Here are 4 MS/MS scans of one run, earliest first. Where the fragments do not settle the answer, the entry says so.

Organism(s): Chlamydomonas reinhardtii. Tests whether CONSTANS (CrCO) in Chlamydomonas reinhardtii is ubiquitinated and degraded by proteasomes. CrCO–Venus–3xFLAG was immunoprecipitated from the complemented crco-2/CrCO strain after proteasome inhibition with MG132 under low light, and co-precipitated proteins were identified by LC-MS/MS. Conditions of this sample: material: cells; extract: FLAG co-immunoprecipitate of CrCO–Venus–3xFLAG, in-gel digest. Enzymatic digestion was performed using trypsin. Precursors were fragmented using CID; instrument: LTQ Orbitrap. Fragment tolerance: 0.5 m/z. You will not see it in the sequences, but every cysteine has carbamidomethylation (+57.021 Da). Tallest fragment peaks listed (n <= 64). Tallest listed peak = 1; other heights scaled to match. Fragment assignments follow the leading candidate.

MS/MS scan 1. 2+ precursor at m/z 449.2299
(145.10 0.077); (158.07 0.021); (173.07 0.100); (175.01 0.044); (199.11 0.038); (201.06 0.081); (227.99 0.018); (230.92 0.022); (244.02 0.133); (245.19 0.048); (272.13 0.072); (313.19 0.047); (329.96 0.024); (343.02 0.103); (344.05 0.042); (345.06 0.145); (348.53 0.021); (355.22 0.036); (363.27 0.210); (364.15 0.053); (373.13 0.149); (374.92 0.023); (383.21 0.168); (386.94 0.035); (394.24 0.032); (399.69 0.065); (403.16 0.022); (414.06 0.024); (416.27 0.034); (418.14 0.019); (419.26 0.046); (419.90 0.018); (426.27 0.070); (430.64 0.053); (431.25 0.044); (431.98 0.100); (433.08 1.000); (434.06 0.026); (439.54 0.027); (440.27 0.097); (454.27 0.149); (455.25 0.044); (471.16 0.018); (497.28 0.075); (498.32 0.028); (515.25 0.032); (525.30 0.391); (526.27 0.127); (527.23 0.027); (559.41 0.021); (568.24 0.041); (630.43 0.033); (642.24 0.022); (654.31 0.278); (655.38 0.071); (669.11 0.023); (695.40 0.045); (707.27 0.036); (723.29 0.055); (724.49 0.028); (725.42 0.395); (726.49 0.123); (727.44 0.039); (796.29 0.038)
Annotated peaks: 175.01 y1 +R; 383.21 y3 +AH; 454.27 y4 +A; 525.30 y5 +A; 654.31 y6 +E; 725.42 y7 +A; 363.27 y7(2+); 796.29 y8 +A; 173.07 b2 +TA; 244.02 b3 +A; 373.13 b4 +E; 515.25 b6 +AA; 723.29 b8 +AH; 158.07 y1-NH3; 707.27 y7-H2O; 355.22 b4-H2O; 426.27 b5-H2O; 497.28 b6-H2O; 568.24 b7-H2O; 145.10 a2; 440.27 precursor-H2O(2+); 455.25 y4 iso1; 498.32 b6-H2O iso1; 526.27 y5 iso1; 655.38 y6 iso1; 724.49 b8 iso1; 726.49 y7 iso1
Assignment: TAAEAAAHR
Assignment confidence: 95%
Share of listed intensity explained: 55%
Observed mass: 896.445 Da

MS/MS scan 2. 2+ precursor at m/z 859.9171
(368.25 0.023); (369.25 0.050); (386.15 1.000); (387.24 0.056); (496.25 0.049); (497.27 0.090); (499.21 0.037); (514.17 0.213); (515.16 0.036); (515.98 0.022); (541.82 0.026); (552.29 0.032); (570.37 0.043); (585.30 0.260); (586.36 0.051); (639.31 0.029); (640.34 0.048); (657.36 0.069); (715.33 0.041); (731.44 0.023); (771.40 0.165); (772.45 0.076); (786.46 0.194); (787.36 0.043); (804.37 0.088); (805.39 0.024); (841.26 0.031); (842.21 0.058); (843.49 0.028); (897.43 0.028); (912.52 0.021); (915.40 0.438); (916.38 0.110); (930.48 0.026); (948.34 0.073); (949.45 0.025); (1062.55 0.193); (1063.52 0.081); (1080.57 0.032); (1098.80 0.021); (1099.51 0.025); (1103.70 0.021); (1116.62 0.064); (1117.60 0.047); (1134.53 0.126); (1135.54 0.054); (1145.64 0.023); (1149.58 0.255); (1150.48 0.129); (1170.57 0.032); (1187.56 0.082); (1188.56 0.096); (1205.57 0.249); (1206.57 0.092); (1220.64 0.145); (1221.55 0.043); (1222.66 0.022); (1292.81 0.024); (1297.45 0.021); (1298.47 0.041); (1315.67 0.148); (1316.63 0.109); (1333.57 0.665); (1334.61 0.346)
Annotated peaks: 386.15 y4; 514.17 y5 +Q; 585.30 y6 +A; 771.40 y7 +W; 915.40 y9 +GS; 1062.55 y10 +F; 1149.58 y11 +S; 1220.64 y12 +A; 499.21 b5; 570.37 b6 +A; 657.36 b7 +S; 804.37 b8 +F; 948.34 b10 +GS; 1134.53 b11 +W; 1205.57 b12 +A; 1333.57 b13 +Q; 368.25 y4-H2O; 369.25 y4-NH3; 496.25 y5-H2O; 497.27 y5-NH3; 897.43 y9-H2O; 552.29 b6-H2O; 639.31 b7-H2O; 640.34 b7-NH3; 786.46 b8-H2O; 843.49 b9-H2O; 930.48 b10-H2O; 1116.62 b11-H2O; 1187.56 b12-H2O; 1188.56 b12-NH3; 1315.67 b13-H2O; 387.24 y4 iso1; 515.16 y5 iso1; 586.36 y6 iso1; 772.45 y7 iso1; 805.39 b8 iso1; 916.38 y9 iso1; 949.45 b10 iso1; 1063.52 y10 iso1; 1135.54 b11 iso1; 1150.48 y11 iso1; 1206.57 b12 iso1; 1221.55 y12 iso1; 1316.63 b13-H2O iso1; 1334.61 b13 iso1
Assignment: GIEQAASFGSWAQPGGR
Assignment confidence: 99%
Share of listed intensity explained: 92%
Observed mass: 1717.820 Da

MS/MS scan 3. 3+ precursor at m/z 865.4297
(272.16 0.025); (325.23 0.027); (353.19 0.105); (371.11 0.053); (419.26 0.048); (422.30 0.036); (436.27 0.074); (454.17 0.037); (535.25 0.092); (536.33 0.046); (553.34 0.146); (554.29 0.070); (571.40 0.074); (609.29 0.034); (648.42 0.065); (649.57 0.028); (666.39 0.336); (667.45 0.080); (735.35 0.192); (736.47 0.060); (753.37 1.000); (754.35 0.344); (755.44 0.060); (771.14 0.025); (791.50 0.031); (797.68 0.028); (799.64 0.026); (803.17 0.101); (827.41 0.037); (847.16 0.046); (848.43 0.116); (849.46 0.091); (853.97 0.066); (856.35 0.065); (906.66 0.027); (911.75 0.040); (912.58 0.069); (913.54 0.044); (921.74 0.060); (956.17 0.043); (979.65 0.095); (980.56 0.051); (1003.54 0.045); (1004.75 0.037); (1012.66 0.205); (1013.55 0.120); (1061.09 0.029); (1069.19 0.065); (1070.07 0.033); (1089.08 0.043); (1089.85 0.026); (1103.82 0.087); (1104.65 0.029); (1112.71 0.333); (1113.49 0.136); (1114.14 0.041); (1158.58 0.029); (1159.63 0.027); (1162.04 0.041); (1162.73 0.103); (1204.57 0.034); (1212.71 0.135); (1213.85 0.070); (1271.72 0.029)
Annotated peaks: nothing assigned
Assignment: no confident match
Observed mass: 2593.267 Da

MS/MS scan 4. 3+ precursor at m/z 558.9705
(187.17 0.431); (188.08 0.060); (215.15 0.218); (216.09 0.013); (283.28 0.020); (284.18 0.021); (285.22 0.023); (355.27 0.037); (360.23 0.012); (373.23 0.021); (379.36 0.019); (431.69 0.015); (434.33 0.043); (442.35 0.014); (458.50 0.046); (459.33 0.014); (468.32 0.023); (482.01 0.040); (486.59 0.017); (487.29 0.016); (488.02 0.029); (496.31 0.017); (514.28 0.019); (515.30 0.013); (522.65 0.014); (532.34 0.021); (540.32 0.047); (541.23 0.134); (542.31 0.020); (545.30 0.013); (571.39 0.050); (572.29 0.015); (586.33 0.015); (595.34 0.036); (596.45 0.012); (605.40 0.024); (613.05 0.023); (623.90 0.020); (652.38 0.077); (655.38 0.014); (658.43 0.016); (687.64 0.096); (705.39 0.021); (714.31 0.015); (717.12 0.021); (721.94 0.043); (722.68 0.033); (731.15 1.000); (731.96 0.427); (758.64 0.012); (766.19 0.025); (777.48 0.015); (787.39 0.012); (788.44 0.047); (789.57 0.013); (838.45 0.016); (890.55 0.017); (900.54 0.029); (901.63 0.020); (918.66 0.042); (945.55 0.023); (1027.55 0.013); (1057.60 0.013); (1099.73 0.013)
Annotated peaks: 434.33 y4; 571.39 y5 +H; 595.34 y9(2+); 687.64 y11(2+) +AL; 731.15 y12(2+) +S; 215.15 b2 +TL; 373.23 b4 +SA; 918.66 b8; 284.18 b3-H2O; 355.27 b4-H2O; 468.32 b5-H2O; 900.54 b8-H2O; 705.39 b12-H2O(2+); 187.17 a2; 605.40 a6; 572.29 y5 iso1; 901.63 b8-H2O iso1
Assignment: TLSALFREWHSVTK
Assignment confidence: 98%
Share of listed intensity explained: 58%
Observed mass: 1673.890 Da